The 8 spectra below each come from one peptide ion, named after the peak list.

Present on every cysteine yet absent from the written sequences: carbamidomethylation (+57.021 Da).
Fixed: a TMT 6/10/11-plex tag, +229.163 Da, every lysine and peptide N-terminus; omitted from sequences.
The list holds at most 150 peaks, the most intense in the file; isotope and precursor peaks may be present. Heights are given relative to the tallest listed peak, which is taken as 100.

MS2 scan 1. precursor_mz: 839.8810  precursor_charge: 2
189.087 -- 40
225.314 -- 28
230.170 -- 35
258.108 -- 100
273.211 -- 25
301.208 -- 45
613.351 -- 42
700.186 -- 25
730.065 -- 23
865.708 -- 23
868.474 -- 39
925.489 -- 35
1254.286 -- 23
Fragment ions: 301.21 (b1 +A), 613.35 (b4 +PNT), 868.47 (b7 +PAS), 925.49 (b8 +G), 189.09 (y2-CH4SO), 273.21 (a1), 230.17 (whole tag)
Sequences that fit:
- APNTPASGANGDGSM[+15.9949]S: 90%
Share of listed intensity explained: 54%; From protein: Protease 1 (P15636)

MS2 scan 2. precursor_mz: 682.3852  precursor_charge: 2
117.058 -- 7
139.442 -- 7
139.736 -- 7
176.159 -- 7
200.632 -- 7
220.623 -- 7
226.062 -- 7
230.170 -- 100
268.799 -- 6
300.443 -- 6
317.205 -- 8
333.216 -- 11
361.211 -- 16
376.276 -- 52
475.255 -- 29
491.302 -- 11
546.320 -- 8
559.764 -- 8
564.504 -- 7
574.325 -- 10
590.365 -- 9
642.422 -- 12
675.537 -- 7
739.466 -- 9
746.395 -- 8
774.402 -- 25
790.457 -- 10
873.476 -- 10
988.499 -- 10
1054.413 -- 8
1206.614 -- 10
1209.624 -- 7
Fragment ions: 376.28 (y1 +K), 491.30 (y2 +D), 590.37 (y3 +V), 790.46 (y5 +AE), 361.21 (b1 +M), 475.26 (b2 +N), 574.33 (b3 +V), 774.40 (b5 +AE), 873.48 (b6 +V), 988.50 (b7 +D), 333.22 (a1), 546.32 (a3), 230.17 (whole tag)
Sequences that fit:
- MNVAEVDK: 99%
Share of listed intensity explained: 67%; From protein: Small ribosomal subunit protein eS21 (RPS21, P63220)

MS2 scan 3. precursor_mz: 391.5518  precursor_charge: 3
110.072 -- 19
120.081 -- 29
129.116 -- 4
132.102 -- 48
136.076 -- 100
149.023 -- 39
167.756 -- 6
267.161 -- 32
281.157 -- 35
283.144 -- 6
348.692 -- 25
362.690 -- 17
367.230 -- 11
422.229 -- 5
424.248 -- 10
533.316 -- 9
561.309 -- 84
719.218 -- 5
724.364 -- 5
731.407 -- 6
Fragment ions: 132.10 (y1 +L), 367.23 (b1 +H), 424.25 (b2 +G), 561.31 (b3 +H), 281.16 (b3++), 724.36 (b4 +Y), 362.69 (b4++), 533.32 (a3), 110.07 (imm H), 120.08 (imm F), 136.08 (imm Y)
Sequences that fit:
- HGHYFVAL: 95%
Share of listed intensity explained: 74%; From protein: Tyrosine-protein kinase FRK (FRK, P42685)

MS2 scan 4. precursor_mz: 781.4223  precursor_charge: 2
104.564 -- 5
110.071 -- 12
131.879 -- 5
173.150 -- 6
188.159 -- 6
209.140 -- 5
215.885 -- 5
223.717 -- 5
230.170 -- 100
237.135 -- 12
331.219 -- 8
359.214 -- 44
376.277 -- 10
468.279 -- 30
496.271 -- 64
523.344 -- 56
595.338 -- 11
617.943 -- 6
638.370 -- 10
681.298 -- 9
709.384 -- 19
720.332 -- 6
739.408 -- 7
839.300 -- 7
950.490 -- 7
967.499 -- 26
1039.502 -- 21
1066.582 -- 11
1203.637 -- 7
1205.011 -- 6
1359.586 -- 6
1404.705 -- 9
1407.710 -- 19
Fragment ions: 376.28 (y1 +K), 523.34 (y2 +F), 638.37 (y3 +D), 739.41 (y4 +T), 967.50 (y6 +NN), 1066.58 (y7 +V), 1203.64 (y8 +H), 359.21 (b1 +E), 496.27 (b2 +H), 595.34 (b3 +V), 709.38 (b4 +N), 1039.50 (b7 +NTD), 950.49 (y6-NH3), 331.22 (a1), 468.28 (a2), 209.14 (internal HV-CO), 237.14 (internal HV), 110.07 (imm H), 230.17 (whole tag)
Sequences that fit:
- EHVNNTDFK: 99%
Share of listed intensity explained: 82%

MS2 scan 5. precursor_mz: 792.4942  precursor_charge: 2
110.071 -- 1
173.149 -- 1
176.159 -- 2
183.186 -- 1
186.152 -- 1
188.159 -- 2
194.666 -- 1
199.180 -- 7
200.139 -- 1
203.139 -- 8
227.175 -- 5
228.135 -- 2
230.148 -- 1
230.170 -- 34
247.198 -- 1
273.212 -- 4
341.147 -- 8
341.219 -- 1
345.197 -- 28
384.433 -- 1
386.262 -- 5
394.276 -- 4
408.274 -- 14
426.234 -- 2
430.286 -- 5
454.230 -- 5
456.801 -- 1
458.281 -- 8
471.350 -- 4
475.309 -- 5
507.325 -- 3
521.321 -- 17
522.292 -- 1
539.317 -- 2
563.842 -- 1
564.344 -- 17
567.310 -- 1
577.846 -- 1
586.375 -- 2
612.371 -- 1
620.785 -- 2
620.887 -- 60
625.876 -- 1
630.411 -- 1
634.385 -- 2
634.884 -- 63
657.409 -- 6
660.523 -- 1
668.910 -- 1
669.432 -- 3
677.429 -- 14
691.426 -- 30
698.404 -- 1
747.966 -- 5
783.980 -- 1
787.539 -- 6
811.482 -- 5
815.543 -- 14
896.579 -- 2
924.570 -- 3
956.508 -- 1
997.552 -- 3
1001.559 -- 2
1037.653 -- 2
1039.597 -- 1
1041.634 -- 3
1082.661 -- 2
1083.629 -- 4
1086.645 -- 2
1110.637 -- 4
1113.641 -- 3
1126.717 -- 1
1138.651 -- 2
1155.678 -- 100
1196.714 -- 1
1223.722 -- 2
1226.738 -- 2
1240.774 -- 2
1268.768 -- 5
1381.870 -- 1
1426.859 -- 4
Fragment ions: 203.14 (y2 +LA), 345.20 (b1 +D), 458.28 (b2 +L), 815.54 (b3 +K), 1041.63 (b5 +PE), 521.32 (b5++), 1155.68 (b6 +N), 1268.77 (b7 +L), 634.88 (b7++), 691.43 (b8++ +L), 747.97 (b9++ +L), 1138.65 (b6-NH3), 625.88 (b7-H2O++), 430.29 (a2), 787.54 (a3), 1240.77 (a7), 783.98 (precursor-NH3++), 199.18 (internal LL-CO), 200.14 (internal NL-CO), 227.18 (internal LL), 228.14 (internal NL), 341.15 (internal PEN), 341.22 (internal NLL), 454.23 (internal PENL), 471.35 (internal LK), 567.31 (internal PENLL), 698.40 (internal KPEN), 230.17 (whole tag)
Sequences that fit:
- DLKPENLLLA: 99%
Share of listed intensity explained: 63%

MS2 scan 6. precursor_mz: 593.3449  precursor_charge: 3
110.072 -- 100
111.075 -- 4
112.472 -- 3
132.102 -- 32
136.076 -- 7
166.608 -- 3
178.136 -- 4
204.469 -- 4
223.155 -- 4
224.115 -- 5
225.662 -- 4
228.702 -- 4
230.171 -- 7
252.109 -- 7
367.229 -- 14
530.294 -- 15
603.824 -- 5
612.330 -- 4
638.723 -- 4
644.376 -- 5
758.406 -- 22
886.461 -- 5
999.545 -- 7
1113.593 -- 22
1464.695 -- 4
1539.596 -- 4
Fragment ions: 132.10 (y1 +L), 367.23 (b1 +H), 530.29 (b2 +Y), 758.41 (b4 +LD), 886.46 (b5 +Q), 999.55 (b6 +L), 1113.59 (b7 +N), 224.12 (internal NH-CO), 252.11 (internal NH), 110.07 (imm H), 136.08 (imm Y), 230.17 (whole tag), 111.08 (imm H iso1)
Sequences that fit:
- HYLDQLNHILGIL: 99%
Share of listed intensity explained: 83%

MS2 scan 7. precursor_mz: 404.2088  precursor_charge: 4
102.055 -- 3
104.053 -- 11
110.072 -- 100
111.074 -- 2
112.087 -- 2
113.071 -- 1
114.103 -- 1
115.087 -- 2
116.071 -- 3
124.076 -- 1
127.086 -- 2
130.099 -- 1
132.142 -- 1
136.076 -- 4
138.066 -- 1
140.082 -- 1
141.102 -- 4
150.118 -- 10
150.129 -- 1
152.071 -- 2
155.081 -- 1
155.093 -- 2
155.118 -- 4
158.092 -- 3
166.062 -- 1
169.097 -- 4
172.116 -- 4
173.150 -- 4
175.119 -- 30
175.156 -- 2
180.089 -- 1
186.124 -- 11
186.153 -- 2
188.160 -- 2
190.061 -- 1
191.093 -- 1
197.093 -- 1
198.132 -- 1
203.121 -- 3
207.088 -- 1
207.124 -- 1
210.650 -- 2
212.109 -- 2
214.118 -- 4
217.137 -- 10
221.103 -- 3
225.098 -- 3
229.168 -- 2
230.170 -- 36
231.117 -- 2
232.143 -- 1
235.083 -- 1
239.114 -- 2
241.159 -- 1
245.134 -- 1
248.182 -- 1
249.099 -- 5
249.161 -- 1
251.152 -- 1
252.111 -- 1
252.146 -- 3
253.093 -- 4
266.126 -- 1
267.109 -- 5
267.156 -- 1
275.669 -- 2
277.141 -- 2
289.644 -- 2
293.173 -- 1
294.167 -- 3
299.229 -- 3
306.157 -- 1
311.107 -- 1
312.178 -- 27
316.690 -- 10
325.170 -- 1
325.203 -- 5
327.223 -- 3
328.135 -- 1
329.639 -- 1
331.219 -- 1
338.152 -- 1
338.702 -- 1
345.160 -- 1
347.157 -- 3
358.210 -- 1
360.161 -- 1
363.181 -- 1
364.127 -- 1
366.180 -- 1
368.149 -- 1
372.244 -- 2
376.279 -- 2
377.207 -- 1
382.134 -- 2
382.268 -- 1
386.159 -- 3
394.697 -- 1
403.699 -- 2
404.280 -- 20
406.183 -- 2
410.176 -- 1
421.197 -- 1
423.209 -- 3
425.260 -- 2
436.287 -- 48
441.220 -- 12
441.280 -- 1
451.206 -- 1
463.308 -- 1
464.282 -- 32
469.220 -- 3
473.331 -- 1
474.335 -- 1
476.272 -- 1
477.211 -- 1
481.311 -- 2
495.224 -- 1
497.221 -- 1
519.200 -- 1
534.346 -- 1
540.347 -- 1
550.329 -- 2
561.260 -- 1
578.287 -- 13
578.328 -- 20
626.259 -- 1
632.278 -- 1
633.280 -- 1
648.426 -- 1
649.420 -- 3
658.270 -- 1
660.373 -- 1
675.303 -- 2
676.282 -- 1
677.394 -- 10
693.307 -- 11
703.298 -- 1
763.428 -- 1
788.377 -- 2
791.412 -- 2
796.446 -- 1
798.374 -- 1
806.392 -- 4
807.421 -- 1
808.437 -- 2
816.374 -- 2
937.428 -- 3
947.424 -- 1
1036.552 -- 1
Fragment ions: 175.12 (y1 +R), 312.18 (y2 +H), 441.22 (y3 +E), 289.64 (y4++ +H), 693.31 (y5 +D), 347.16 (y5++), 806.39 (y6 +I), 937.43 (y7 +M), 469.22 (y7++), 327.22 (b1 +P), 464.28 (b2 +H), 578.33 (b3 +N), 677.39 (b4 +V), 808.44 (b5 +M), 1036.55 (b7 +ID), 158.09 (y1-NH3), 294.17 (y2-H2O), 423.21 (y3-H2O), 212.11 (y3-H2O++), 676.28 (y5-NH3), 338.15 (y5-H2O++), 788.38 (y6-H2O), 394.70 (y6-H2O++), 660.37 (b4-NH3), 791.41 (b5-NH3), 299.23 (a1), 436.29 (a2), 550.33 (a3), 186.12 (internal NV-CO), 203.12 (internal VM-CO), 214.12 (internal NV), 217.14 (internal MI-CO), 225.10 (internal DH-CO), 231.12 (internal VM), 239.11 (internal HE-CO), 245.13 (internal MI), 249.10 (internal HE-H2O), 252.11 (internal HN), 253.09 (internal DH), 267.11 (internal HE), 345.16 (internal NVM), 360.16 (internal MID), 364.13 (internal DHE-H2O), 366.18 (internal IDH), 382.13 (internal DHE), 495.22 (internal IDHE), 497.22 (internal MIDH), 102.06 (imm E), 104.05 (imm M), 110.07 (imm H), 112.09 (imm R-NH3), 230.17 (whole tag), 111.07 (imm H iso1)
Sequences that fit:
- PHNVMIDHEHR: 99%
Share of listed intensity explained: 71%

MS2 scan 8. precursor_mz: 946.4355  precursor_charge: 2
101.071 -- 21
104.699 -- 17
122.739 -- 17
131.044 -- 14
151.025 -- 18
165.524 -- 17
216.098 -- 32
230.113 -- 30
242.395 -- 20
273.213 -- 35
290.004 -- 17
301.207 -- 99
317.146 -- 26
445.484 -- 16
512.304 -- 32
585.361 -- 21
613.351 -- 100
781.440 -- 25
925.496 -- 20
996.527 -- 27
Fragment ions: 301.21 (b1 +A), 512.30 (b3 +PN), 613.35 (b4 +T), 781.44 (b6 +PA), 925.50 (b8 +SG), 996.53 (b9 +A), 230.11 (y2-H2O), 317.15 (y3-H2O), 273.21 (a1), 216.10 (internal NT), 101.07 (imm Q)
Sequences that fit:
- APNTPASGANGDGSMSQT: 90%
Share of listed intensity explained: 74%; From protein: Protease 1 (P15636)

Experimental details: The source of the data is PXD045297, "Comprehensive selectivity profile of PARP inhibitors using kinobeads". The sample analysed here came from Homo sapiens. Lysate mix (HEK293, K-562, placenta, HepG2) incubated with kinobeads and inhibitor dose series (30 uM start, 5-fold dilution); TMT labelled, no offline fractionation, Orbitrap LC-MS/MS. The digestion used trypsin.